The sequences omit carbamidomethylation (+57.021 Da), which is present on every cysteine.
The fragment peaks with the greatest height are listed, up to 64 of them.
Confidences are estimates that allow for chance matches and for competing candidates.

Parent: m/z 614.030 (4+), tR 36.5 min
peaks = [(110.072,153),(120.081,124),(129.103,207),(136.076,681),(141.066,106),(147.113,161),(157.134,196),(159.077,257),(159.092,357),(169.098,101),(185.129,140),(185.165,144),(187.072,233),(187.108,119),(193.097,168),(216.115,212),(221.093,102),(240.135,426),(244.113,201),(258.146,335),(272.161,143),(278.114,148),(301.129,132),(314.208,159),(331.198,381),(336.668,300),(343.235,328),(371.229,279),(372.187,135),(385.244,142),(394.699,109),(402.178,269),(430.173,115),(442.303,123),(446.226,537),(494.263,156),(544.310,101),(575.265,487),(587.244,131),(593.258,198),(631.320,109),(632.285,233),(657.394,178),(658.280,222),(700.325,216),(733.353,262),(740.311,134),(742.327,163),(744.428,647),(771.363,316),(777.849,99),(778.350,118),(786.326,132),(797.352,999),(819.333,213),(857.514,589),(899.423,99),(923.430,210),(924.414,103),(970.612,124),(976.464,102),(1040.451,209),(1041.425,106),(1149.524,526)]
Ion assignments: 136.076 immonium Y, 1149.524 y9, 575.265 y9²⁺, 331.198 y3, 771.363 b7, 632.285 y10²⁺, 700.325 b6, 819.333 int PEYEHY, 923.430 y7, 129.103 y1-H2O, 157.134 a2, 742.327 y12²⁺, 147.113 y1, 494.263 y4, 110.072 immonium H, 185.129 b2, 120.081 immonium F, 778.350 y13²⁺ 13C, 430.173 int YEH, 631.320 y5, 899.423 b8, 777.849 y13²⁺
Matches:
* IAAHCFAQAGYNPEYEHYPSK: 99%
Molecular formula: C111H153N29O33S
Theoretical neutral mass: 2452.0906 Da
Bonds covered: 12 of 20
Source protein: Phospholipase A2 (pla2g1b, A9C458)
Residues: 128-148
Protein's organism: Danio rerio
Residues the ladder does not order: I1-A2, A3-F6, G10-Y11, P13-E14, Y15-E16, P19-S20

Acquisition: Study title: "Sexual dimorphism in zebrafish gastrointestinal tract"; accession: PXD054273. Species of origin: Danio rerio. GI tract homogenized in 1% SDS with sonication; proteins run ~2 cm into 12% SDS-PAGE, in-gel reduction, alkylation and trypsin digestion; peptides extracted with formic acid/acetonitrile; label-free LC-MS/MS on Q Exactive HF. Recorded for this sample: material: gastrointestinal tract. Proteins were digested with trypsin. Note that the data were acquired on Q Exactive HF with HCD fragmentation.